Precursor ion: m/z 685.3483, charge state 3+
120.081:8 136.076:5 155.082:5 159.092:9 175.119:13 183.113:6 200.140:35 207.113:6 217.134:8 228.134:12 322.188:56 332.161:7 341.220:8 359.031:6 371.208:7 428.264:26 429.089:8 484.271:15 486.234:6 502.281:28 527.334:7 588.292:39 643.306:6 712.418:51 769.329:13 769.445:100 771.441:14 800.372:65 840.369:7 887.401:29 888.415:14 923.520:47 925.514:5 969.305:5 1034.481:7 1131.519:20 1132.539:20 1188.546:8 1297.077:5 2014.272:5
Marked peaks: 175.119 (y1 +R) | 322.188 (y2 +F) | 588.292 (y4 +HE) | 800.372 (y6 +PD) | 887.401 (y7 +S) | 1034.481 (y8 +F) | 1131.519 (y9 +P) | 1188.546 (y10 +G) | 643.306 (y11 2+ +P) | 502.281 (b4) | 712.418 (b6 +PL) | 769.445 (b7 +G) | 923.520 (b9 +PG) | 484.271 (b4-H2O) | 155.082 (GP internal) | 332.161 (PFS internal) | 486.234 (PGPFS internal) | 120.081 (imm(F))
Call: RMLTPLGPGPFSPDHEFR
P(correct): 99%
Modified residues: none
Molecular formula: C93H140N26O25S
Monoisotopic mass: 2053.0204 Da
Precursor mass error: +1.3 ppm
Matched intensity: 69%
Bonds covered: 11 of 17
Source protein: Ephrin type-A receptor 1 (EPHA1, P21709)
Position in protein: 517-534
Protein's organism: Homo sapiens
Neutral mass: 2053.023 Da

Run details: The biological source of the sample is Homo sapiens. Precursors were fragmented using HCD.